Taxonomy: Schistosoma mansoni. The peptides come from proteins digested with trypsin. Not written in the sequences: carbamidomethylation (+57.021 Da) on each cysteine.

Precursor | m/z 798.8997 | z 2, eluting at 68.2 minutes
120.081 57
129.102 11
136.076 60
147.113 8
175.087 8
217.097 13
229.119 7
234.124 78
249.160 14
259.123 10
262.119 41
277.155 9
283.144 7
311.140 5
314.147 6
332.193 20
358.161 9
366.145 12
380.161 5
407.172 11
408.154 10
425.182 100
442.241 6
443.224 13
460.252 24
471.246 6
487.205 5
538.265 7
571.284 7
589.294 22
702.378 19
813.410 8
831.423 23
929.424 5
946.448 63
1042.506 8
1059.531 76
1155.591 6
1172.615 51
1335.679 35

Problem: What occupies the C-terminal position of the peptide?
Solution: That is lysine (K).

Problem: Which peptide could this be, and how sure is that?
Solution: NFYLLDELEQGQK
Chance of being right: 99%

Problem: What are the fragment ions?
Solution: 120.081 imm F; 129.102 y1-18; 136.076 imm Y; 147.113 y1; 229.119 int LD; 234.124 a2; 249.160 int YL-28; 262.119 b2; 277.155 int YL; 283.144 int FY-28; 311.140 int FY; 314.147 int QGQ; 332.193 y3; 358.161 int LDE; 407.172 b3-18; 408.154 b3-17; 425.182 b3; 442.241 y4-18; 443.224 y4-17; 460.252 y4; 471.246 int LLDE; 487.205 int DELE; 538.265 b4; 571.284 y5-18; 589.294 y5; 702.378 y6; 813.410 y7-18; 831.423 y7; 929.424 y8-17; 946.448 y8; 1042.506 y9-17; 1059.531 y9; 1155.591 y10-17; 1172.615 y10; 1335.679 y11

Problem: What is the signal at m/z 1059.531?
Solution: Assignment for m/z 1059.531: y9, i.e. the last 9 residues (LDELEQGQK), charge 1+.